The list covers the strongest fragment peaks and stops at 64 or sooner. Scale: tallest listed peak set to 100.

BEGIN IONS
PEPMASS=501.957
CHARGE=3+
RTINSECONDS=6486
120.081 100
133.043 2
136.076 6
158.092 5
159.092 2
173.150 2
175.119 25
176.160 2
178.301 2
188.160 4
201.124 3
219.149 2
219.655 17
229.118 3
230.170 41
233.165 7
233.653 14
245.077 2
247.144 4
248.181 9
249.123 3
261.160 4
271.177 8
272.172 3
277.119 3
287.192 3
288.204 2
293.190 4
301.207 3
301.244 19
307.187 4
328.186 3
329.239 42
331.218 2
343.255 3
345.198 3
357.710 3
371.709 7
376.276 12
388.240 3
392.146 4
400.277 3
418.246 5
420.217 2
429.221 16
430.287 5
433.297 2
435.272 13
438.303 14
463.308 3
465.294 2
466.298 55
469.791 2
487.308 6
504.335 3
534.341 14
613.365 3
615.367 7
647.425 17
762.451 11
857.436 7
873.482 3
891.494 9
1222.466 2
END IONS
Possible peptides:
1. [TMT6plex]-VHFEDLVFLR: 0.99
PTMs: a TMT 6/10/11-plex tag on the N-terminus
Elemental formula: C69[13C]4H111N16[15N]O17
Monoisotopic mass: 1502.8448 Da
Matched intensity: 80%
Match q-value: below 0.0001
Protein match: 1-phosphatidylinositol 4,5-bisphosphate phosphodiesterase epsilon-1 (Plce1, Q8K4S1)
Protein positions: 1908-1917
Protein's organism: Mus musculus
Neutral mass: 1502.849 Da
Marked peaks:
imm(F): 120.081
y1-17: 158.092
y1: 175.119
internal-DL-28: 201.124
internal-VF-28: 219.149
internal-DL: 229.118
intact tag: 230.170
internal-FL-28: 233.165
b2^2: 233.653
internal-ED: 245.077
internal-VF: 247.144
internal-FE-28: 249.123
internal-FL: 261.160
y2-17: 271.177
internal-FE: 277.119
y2: 288.204
a1: 301.244
b3^2: 307.187
internal-DLV: 328.186
b1: 329.239
b4^2: 371.709
internal-FED: 392.146
y3-17: 418.246
b5-18^2: 420.217
b5^2: 429.221
y3: 435.272
a2: 438.303
b2: 466.298
y4: 534.341
b3: 613.365
y5: 647.425
y6: 762.451
b5: 857.436
y7-18: 873.482
y7: 891.494

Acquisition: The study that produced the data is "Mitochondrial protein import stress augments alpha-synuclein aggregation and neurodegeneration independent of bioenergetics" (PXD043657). Sample source (organism): Mus musculus. Proteins were digested with trypsin. Instrument for these spectra: Orbitrap Fusion Lumos.